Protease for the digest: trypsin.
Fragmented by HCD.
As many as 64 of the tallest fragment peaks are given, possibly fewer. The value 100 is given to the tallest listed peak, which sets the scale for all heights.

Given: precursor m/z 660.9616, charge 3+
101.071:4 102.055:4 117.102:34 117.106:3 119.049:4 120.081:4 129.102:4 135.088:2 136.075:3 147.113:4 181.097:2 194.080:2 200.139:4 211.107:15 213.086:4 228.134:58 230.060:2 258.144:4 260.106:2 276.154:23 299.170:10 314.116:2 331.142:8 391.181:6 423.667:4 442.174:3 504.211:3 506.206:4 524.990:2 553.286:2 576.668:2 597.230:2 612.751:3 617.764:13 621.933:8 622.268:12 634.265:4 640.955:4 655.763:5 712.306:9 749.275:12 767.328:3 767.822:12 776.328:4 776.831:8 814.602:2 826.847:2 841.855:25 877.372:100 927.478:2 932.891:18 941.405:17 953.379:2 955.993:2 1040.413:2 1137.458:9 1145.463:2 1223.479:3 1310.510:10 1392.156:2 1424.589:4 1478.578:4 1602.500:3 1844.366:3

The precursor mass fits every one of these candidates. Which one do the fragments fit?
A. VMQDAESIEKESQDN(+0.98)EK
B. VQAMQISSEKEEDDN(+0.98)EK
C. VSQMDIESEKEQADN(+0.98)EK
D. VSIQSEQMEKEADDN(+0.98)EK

B; VQAMQISSEKEEDDN(+0.98)EK. Matched b and y ions: 6 for A, 15 for B, 5 for C and 5 for D.

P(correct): 99%
Assigned peaks:
mz,ion
147.113,y1+
276.154,y2+
391.181,y3+
506.206,y4+
504.211,y8++
1223.479,y10+
1310.510,y11+
655.763,y11++
712.306,y12++
776.328,y13++
841.855,y14++
877.372,y15++
941.405,y16++
228.134,b2+
299.170,b3+
129.102,y1-H2O+
258.144,y2-H2O+
767.328,y13-H2O++
767.822,y13-NH3++
932.891,y16-NH3++
211.107,b2-NH3+
200.139,a2+
260.106,int MQ
331.142,int QAM
101.071,immonium Q
102.055,immonium E